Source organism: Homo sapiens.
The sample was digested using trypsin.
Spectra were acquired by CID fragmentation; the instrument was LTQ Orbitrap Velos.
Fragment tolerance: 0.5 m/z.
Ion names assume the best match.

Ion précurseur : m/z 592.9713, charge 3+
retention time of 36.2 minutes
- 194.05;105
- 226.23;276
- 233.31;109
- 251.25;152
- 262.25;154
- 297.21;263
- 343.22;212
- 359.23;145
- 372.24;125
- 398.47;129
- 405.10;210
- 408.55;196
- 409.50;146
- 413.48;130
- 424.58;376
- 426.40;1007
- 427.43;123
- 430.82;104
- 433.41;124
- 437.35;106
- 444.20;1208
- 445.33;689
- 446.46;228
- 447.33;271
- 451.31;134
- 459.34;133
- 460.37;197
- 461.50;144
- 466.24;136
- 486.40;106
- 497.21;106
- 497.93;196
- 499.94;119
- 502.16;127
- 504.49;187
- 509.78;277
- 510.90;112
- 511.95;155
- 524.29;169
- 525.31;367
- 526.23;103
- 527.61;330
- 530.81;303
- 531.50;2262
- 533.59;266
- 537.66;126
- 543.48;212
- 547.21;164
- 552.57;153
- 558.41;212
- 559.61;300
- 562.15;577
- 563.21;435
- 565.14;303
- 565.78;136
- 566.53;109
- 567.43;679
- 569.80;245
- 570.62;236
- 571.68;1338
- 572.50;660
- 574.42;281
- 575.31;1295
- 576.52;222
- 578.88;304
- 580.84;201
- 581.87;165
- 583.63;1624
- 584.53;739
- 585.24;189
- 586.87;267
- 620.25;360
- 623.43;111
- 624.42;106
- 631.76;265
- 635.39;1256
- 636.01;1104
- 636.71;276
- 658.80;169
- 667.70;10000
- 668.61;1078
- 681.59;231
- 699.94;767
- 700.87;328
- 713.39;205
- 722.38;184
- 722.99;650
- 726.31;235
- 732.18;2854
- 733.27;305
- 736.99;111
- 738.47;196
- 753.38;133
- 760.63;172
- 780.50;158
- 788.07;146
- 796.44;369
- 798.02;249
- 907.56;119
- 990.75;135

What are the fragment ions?
426.40	y4
620.25	y6 +PP
667.70	y12^2
732.18	y13^2 +E
444.20	b4
297.21	b3-18
427.43	y4+i

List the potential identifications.
ADKEPLEM(+15.99)ARPPGPPR
Reliability: 99%
Close rivals: none

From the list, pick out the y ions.
y4, y6, y12 and y13.

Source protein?
Transcription factor Gibbin (AHDC1, Q5TGY3), residues 1514 to 1529.